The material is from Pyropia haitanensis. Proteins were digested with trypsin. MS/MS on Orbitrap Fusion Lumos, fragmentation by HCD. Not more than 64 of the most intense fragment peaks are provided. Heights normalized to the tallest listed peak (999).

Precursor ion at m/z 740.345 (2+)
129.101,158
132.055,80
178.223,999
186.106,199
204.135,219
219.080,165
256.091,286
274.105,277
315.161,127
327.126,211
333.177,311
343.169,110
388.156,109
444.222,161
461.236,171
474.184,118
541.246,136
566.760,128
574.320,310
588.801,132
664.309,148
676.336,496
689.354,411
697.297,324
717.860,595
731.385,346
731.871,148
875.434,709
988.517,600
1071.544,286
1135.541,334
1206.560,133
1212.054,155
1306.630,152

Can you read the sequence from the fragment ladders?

Given a precursor m/z of 740.345 and a charge of 2+, the neutral mass equals 1478.675 Da.

The y series is read from the C-terminus and starts from water plus a proton (19.018):
y2 204.135: +185.117 = tentatively G + K, order unknown
y3 333.177: +129.042 = E
y4 461.236: +128.059 = Q
y5 574.320: +113.084 = L/I
y6 689.354: +115.034 = D
y7 875.434: +186.080 = W
y8 988.517: +113.083 = L/I
y9 1135.541: +147.024 = M(+15.99)
y10 1206.560: +71.019 = A
From the final y ion to the whole peptide (MH+): 273.12 = tentatively S + W, order unknown

That gives [gap 273.12]AM(ox)LWDLQE[gap 185.117]; these steps do not settle the rest. Any L could be I.

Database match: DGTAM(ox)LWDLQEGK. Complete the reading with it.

Gap 273.12 -> DGT (273.096)
Gap 185.117 -> GK (185.116)
Calculated mass 1478.671 Da; observed 1478.675 Da.

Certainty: 0.99
Labelled peaks: 875.434 -> y7; 988.517 -> y8; 689.354 -> y6; 1135.541 -> y9; 333.177 -> y3; 574.320 -> y5; 256.091 -> b3-H2O; 1071.544 -> y9-CH4SO; 274.105 -> b3; 204.135 -> y2; 327.126 -> b4-H2O; 461.236 -> y4; 219.080 -> int AM(ox); 129.101 -> y1-H2O; 1206.560 -> y10; 315.161 -> y3-H2O